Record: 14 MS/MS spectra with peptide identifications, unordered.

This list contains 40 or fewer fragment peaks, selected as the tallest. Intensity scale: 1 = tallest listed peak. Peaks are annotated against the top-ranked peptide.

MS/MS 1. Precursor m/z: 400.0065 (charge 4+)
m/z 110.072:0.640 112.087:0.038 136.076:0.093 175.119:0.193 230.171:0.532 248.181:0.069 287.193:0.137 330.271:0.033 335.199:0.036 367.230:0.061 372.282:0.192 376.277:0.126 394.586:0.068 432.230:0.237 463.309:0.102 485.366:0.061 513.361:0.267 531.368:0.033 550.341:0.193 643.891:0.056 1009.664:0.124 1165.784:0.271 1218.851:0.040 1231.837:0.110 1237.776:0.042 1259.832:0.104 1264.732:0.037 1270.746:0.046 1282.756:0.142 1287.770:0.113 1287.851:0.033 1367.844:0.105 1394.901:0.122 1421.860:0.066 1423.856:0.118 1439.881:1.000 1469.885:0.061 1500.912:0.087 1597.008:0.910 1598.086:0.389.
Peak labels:
112.087  imm(R-NH3)
136.076  imm(Y)
175.119  y1
230.171  whole tag
432.230  b2
1165.784  y5
1231.837  a5
1259.832  b5
1597.008  precursor
Proposed sequence: (+229.16)-SDLK(+229.16)K(+229.16)YR, probability 90%
Chemical formula: C64[13C]12H128N15[15N]3O18; Explained intensity: 35%

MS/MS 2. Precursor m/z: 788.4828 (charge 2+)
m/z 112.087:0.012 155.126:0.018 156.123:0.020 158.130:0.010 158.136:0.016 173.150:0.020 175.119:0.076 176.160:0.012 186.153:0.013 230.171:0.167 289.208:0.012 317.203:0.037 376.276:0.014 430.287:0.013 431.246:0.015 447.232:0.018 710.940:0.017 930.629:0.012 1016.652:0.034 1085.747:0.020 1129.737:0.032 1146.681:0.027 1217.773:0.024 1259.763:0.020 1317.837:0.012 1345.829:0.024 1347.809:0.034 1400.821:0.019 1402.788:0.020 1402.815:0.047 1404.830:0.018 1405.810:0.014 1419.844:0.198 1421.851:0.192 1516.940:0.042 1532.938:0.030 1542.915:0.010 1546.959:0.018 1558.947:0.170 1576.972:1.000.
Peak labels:
112.087  imm(R-NH3)
175.119  y1
230.171  whole tag
289.208  a1
317.203  b1
430.287  b2
447.232  y4
1016.652  b5
1129.737  b6
1146.681  y8
1259.763  y9
Proposed sequence: (+229.16)-SLK(+229.16)TQLSQGR, probability 90%
Chemical formula: C62[13C]8H124N18[15N]2O20; Explained intensity: 18%

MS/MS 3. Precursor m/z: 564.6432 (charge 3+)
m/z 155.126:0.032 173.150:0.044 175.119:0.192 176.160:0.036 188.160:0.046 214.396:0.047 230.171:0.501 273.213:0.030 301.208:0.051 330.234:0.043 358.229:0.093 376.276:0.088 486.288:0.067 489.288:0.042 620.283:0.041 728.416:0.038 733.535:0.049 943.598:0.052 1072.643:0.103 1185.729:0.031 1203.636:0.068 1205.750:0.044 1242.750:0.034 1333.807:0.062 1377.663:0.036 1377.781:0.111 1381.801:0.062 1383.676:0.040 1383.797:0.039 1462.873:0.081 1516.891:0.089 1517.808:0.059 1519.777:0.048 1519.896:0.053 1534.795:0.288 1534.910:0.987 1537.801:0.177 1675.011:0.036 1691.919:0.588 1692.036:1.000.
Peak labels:
175.119  y1
230.171  whole tag
273.213  a1
301.208  b1
489.288  b3
620.283  y5
943.598  b5
1072.643  b6
1185.729  b7
1203.636  y8
1242.750  b8
1517.808  b10
1691.919  precursor
Proposed sequence: (+229.16)-ATSPK(+229.16)ELGC(+57.02)DR, probability 90%
Chemical formula: C65[13C]8H124N18[15N]2O23S; Explained intensity: 32%

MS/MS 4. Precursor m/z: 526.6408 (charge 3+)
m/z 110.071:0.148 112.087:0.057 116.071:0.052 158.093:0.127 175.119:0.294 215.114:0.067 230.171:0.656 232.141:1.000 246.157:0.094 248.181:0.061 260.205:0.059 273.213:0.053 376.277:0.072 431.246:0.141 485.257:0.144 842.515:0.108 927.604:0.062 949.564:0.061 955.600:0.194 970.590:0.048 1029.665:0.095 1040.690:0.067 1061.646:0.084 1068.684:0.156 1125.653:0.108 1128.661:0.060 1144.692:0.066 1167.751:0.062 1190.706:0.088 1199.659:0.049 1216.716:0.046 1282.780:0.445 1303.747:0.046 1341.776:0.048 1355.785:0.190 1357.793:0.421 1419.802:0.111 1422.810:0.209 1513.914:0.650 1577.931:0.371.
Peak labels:
112.087  imm(R-NH3)
158.093  y1-NH3
175.119  y1
215.114  y2-NH3
230.171  whole tag
232.141  y2
431.246  y9+++
485.257  b3-CH4SO
842.515  b4-CH4SO
955.600  b5-CH4SO
1029.665  y7
1068.684  b6-CH4SO
1144.692  y8
1167.751  b7-CH4SO
1282.780  b8-CH4SO
Proposed sequence: (+229.16)-GM(+15.99)DK(+229.16)LIVDGR, probability 90%
Chemical formula: C62[13C]8H122N16[15N]2O20S; Explained intensity: 53%

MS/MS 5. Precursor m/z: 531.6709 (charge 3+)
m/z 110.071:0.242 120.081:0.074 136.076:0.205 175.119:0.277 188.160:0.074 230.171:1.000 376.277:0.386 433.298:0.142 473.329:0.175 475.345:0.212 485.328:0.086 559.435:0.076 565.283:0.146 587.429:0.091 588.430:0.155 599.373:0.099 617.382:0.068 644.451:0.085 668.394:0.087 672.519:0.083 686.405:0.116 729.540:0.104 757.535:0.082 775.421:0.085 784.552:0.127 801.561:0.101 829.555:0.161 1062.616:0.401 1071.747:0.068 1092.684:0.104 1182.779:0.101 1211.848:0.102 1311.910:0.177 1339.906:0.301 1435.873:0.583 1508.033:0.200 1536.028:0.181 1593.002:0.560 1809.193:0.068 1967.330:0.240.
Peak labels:
120.081  imm(F)
230.171  whole tag
376.277  y1
473.329  y2
559.435  a1
587.429  b1
599.373  y4-H2O
617.382  y4
672.519  a2
801.561  a3
829.555  b3
1593.002  precursor
Proposed sequence: (+229.16)-K(+229.16)LEFGSPK(+229.16), probability 99%
Chemical formula: C66[13C]12H128N13[15N]3O18; Explained intensity: 38%

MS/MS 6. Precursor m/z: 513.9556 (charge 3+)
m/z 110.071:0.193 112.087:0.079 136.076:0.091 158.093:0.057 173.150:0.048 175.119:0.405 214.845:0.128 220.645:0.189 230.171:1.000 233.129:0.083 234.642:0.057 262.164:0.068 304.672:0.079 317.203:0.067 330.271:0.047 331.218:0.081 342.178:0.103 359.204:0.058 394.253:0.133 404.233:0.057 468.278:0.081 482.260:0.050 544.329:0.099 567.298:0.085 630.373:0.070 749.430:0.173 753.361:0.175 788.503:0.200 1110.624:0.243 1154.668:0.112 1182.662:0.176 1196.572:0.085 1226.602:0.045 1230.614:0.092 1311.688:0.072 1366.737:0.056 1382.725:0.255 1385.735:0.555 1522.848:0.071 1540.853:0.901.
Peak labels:
112.087  imm(R-NH3)
136.076  imm(Y)
158.093  y1-NH3
175.119  y1
230.171  whole tag
317.203  b1
342.178  y3-NH3
359.204  y3
394.253  y5++
404.233  b2
544.329  ADK(+229.16) internal
567.298  b3
753.361  b5
1110.624  b6
Proposed sequence: (+229.16)-SSYADK(+229.16)APSR, probability 99%
Chemical formula: C61[13C]8H112N16[15N]2O21; Explained intensity: 40%

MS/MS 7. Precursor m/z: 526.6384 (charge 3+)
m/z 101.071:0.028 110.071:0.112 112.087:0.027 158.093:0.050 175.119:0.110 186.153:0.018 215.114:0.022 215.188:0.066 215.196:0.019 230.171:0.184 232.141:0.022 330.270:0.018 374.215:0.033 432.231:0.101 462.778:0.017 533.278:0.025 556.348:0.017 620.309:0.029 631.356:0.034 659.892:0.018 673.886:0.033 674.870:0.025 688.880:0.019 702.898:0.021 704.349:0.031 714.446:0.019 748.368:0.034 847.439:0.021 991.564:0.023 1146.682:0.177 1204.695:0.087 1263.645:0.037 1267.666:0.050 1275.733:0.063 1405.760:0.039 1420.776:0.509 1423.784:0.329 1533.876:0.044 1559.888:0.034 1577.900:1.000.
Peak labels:
101.071  imm(Q)
112.087  imm(R-NH3)
158.093  y1-NH3
175.119  y1
215.114  y2-NH3
230.171  whole tag
232.141  y2
374.215  y4
432.231  b2
533.278  b3
620.309  b4
631.356  y10++
673.886  b9++
714.446  y5-NH3
748.368  b5
847.439  b6
1146.682  y9
1204.695  b7
1275.733  b8
1577.900  precursor
Proposed sequence: (+229.16)-SDTSQVK(+229.16)AAGR, probability 99%
Chemical formula: C60[13C]8H118N18[15N]2O22; Explained intensity: 59%

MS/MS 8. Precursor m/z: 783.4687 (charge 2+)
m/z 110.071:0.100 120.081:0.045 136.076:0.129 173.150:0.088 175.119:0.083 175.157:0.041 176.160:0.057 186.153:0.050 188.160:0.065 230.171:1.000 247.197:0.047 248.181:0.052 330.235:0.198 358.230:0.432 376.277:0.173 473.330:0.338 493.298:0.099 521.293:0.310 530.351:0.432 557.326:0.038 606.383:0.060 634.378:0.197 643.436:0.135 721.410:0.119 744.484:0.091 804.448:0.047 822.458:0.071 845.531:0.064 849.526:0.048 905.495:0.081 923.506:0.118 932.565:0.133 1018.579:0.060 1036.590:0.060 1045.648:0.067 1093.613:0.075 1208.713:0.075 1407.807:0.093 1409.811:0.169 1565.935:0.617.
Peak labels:
136.076  imm(Y)
230.171  whole tag
330.235  a1
358.230  b1
376.277  y1
473.330  y2
493.298  a2
521.293  b2
530.351  y3
606.383  a3
634.378  b3
643.436  y4
721.410  b4
744.484  y5
804.448  b5-H2O
822.458  b5
845.531  y6
905.495  b6-H2O
923.506  b6
932.565  y7
1018.579  b7-H2O
1036.590  b7
1045.648  y8
1093.613  b8
1208.713  y9
1565.935  precursor
Proposed sequence: (+229.16)-QYLSTTLGPK(+229.16), probability 99%
Chemical formula: C66[13C]8H122N14[15N]2O20; Explained intensity: 84%

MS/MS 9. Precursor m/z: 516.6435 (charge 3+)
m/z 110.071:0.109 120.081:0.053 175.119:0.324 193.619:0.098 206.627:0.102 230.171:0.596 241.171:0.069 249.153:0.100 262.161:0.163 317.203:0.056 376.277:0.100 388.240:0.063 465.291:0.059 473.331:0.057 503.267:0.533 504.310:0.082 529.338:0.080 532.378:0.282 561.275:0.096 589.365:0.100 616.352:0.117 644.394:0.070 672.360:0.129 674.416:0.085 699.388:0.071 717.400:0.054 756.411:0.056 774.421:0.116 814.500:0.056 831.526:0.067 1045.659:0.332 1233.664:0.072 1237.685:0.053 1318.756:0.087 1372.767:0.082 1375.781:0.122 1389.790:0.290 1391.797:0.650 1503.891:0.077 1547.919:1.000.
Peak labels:
175.119  y1
230.171  whole tag
317.203  b1
388.240  b2
503.267  b3
532.378  y2
616.352  b4
644.394  y3-NH3
699.388  b5-H2O
717.400  b5
756.411  b6-H2O
774.421  b6
814.500  y5-NH3
831.526  y5
1045.659  y7
1547.919  precursor
Proposed sequence: (+229.16)-SADLTGLEK(+229.16)R, probability 99%
Chemical formula: C61[13C]8H120N16[15N]2O21; Explained intensity: 57%

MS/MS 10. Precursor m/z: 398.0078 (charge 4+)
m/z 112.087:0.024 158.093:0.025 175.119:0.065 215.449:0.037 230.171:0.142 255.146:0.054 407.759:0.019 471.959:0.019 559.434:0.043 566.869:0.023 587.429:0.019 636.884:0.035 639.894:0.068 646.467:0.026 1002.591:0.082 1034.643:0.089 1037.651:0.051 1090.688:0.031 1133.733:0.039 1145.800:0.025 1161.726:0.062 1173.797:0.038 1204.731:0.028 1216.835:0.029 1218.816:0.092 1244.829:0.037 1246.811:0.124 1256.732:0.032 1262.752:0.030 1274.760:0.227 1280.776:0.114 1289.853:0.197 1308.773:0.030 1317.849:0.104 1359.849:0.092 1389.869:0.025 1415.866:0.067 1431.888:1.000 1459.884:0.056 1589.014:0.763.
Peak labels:
112.087  imm(R-NH3)
158.093  y1-NH3
175.119  y1
230.171  whole tag
255.146  y2-NH3
407.759  y6++
559.434  a1
587.429  b1
646.467  a2
1002.591  y8
1218.816  a6
1246.811  b6
1289.853  a7
1317.849  b7
1589.014  precursor
Proposed sequence: (+229.16)-K(+229.16)STGGK(+229.16)APR, probability 90%
Chemical formula: C61[13C]12H128N17[15N]3O18; Explained intensity: 44%

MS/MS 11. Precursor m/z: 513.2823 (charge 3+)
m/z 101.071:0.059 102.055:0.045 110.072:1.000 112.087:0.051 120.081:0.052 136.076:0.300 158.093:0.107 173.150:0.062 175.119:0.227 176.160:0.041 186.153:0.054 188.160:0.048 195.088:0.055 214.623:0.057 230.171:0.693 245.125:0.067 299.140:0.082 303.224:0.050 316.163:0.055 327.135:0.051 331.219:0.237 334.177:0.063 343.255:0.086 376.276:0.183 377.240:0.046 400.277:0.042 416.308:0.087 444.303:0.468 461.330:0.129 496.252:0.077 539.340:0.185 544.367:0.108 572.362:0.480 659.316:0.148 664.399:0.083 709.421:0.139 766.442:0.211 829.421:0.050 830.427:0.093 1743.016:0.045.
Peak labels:
101.071  imm(Q)
110.072  imm(H)
112.087  imm(R-NH3)
136.076  imm(Y)
158.093  y1-NH3
175.119  y1
195.088  HG internal
230.171  whole tag
245.125  y2-NH3
299.140  YY-CO internal
303.224  a1
316.163  y3-NH3
327.135  YY internal
331.219  b1
334.177  GLY internal
416.308  a2
444.303  b2
496.252  y4
544.367  a3
572.362  b3
659.316  y5
709.421  b4
766.442  b5
829.421  y7
Proposed sequence: (+229.16)-TLQHGLYYASR, probability 99%
Chemical formula: C67[13C]4H109N18[15N]O19; Explained intensity: 80%

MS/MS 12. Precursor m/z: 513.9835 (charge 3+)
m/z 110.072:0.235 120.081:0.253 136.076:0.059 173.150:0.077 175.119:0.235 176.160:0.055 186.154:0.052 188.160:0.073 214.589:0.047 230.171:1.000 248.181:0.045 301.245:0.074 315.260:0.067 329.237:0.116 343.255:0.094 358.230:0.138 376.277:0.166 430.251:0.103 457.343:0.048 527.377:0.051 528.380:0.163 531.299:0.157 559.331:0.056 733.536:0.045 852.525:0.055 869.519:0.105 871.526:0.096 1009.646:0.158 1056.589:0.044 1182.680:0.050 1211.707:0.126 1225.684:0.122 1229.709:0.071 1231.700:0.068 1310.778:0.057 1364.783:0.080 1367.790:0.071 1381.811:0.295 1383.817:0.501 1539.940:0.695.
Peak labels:
120.081  imm(F)
230.171  whole tag
301.245  a1
329.237  b1
376.277  y1
531.299  b3
733.536  y2
1009.646  y4
1211.707  y6
1539.940  precursor
Proposed sequence: (+229.16)-VSDFEK(+229.16)K(+229.16), probability 95%
Chemical formula: C62[13C]12H121N12[15N]3O19; Explained intensity: 46%

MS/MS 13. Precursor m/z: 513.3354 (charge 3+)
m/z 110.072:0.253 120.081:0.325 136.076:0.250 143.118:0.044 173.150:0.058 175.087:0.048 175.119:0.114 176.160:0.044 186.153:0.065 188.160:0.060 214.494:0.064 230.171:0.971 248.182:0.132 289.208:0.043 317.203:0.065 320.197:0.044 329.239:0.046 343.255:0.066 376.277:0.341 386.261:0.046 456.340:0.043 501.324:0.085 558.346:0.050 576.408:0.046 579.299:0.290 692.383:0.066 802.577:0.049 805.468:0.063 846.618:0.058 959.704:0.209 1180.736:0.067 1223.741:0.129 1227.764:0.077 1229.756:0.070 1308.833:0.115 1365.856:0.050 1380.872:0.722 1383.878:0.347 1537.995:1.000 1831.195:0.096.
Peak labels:
120.081  imm(F)
230.171  whole tag
289.208  a1
317.203  b1
376.277  y1
579.299  b3
692.383  b4
805.468  b5
846.618  y3
959.704  y4
1537.995  precursor
Proposed sequence: (+229.16)-SFDILK(+229.16)K(+229.16), probability 98%
Chemical formula: C64[13C]12H127N12[15N]3O17; Explained intensity: 51%

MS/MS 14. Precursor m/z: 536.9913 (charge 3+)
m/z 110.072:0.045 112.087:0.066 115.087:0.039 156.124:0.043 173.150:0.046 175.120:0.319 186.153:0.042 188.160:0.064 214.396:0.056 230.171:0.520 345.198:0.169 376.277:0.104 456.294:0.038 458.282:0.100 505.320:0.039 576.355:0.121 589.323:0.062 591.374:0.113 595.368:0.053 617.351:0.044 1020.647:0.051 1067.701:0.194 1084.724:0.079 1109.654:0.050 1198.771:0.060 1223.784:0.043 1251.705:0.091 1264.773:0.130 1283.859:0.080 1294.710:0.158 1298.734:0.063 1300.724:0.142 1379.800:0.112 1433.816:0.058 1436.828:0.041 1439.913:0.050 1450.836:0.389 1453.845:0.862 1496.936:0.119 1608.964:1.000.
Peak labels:
230.171  whole tag
345.198  b1
376.277  y1
458.282  b2
505.320  y2
576.355  y3
589.323  b3
617.351  b7++
1020.647  y5
1264.773  y7
1608.964  precursor
Proposed sequence: (+229.16)-DLMSK(+229.16)AEK(+229.16), probability 90%
Chemical formula: C62[13C]12H128N13[15N]3O20S; Explained intensity: 40%

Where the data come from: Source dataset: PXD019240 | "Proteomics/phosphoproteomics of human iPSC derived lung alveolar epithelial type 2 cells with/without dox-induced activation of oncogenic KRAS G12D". The origin of the sample is Homo sapiens. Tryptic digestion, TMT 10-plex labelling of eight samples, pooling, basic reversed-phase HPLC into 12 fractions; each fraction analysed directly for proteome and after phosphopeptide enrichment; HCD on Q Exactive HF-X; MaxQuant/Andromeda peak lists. Digestion: trypsin. Recorded on Q Exactive HF-X. Fragment m/z values are singly charged equivalents where a charge could be assigned, and as recorded otherwise.